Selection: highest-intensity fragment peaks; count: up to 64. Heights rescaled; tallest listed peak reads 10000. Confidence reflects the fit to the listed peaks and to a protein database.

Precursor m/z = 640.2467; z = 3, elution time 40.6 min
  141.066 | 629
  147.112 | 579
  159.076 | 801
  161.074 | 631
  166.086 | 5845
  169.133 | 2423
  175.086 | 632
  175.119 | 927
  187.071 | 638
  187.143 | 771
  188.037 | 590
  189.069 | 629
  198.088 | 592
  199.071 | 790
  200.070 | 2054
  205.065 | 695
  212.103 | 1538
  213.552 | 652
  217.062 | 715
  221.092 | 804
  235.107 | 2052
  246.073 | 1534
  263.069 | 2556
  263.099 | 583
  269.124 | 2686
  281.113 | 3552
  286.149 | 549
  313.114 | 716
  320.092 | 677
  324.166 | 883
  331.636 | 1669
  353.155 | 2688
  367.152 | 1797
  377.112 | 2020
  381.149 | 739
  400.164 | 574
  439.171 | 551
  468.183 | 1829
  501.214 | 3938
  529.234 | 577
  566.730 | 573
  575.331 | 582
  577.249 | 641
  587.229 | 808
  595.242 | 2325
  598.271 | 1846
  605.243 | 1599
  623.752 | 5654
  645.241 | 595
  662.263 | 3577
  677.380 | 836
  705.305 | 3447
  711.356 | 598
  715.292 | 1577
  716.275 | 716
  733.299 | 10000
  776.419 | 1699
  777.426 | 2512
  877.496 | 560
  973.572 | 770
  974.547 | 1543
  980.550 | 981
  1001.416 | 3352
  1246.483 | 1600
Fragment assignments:
* 166.086 = y1
* 281.113 = y2
* 187.071 = b2
* 381.149 = b4
* 468.183 = b5
* 605.243 = b6
* 662.263 = b7
* 331.636 = b7 2+
* 733.299 = b8
* 367.152 = b8 2+
* 1001.416 = b12
* 501.214 = b12 2+
* 566.730 = b13 2+
* 595.242 = b14 2+
* 623.752 = b15 2+
* 263.099 = y2-H2O
* 587.229 = b6-H2O
* 715.292 = b8-H2O
* 159.076 = a2
* 353.155 = a4
* 577.249 = a6
* 705.305 = a8
* 161.074 = int GM-CO
* 189.069 = int GM
* 205.065 = int GM(+15.99)
* 212.103 = int PGG
* 269.124 = int PGGG
* 400.164 = int PGGGM
Proposed peptide: DAGHSHGAPGGGMGGM(+15.99)GGMDF
P(correct): 70%
Alternatives: DAGHSHGAPGGGMGGMGGM(+15.99)DF [30%]
The peaks do not settle the modification site.
Neutral mass: 1917.718 Da

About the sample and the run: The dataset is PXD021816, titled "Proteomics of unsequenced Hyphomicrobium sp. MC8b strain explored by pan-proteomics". The sample material stems from Hyphomicrobium sp. MC8b. Conditions of this sample: strain: MC8b; material: cells; medium: mineral minimal medium; time: exponential phase; genome: PRJEB40967. Proteolysis: trypsin. The spectra were recorded on Q Exactive HF.